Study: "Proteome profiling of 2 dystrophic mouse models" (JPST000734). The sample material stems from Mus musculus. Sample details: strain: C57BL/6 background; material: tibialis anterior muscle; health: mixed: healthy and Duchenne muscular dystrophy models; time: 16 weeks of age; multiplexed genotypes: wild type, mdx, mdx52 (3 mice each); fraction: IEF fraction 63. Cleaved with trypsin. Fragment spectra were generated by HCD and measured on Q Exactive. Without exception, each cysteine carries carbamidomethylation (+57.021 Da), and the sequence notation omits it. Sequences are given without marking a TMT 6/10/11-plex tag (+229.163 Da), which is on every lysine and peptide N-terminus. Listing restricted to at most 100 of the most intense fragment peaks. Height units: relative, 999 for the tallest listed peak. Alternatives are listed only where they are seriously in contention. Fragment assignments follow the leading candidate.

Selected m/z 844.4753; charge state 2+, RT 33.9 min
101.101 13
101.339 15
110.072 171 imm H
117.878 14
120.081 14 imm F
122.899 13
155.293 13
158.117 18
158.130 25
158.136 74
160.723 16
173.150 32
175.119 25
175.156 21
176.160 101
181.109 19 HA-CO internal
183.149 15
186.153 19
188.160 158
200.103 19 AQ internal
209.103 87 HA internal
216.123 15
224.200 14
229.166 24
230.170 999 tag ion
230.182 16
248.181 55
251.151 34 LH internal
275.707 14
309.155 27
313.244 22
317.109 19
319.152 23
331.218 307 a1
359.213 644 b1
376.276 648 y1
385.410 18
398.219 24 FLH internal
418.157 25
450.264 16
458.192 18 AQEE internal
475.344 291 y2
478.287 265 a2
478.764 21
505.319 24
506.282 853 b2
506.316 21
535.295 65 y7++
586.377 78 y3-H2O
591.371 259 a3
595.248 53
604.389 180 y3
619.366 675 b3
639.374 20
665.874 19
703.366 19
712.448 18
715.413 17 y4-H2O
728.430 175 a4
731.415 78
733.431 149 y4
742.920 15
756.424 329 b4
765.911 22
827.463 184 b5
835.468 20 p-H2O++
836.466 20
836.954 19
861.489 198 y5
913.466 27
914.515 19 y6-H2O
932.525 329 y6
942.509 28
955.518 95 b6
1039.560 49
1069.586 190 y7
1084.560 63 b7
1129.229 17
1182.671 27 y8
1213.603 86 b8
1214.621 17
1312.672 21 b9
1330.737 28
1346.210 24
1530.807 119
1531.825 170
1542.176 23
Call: EFLHAQEEVK (0.99)
Formula: C71[13C]8H124N16[15N]2O22; Calculated monoisotopic mass: 1686.9347 Da; Error: +0.8 ppm; Matched intensity: 82%; Cleavages seen: 9 of 9; From protein: 26S proteasome regulatory subunit 6B (Psmc4, P54775); Residues: 71-80; Species: Mus musculus; Measured neutral mass: 1686.936 Da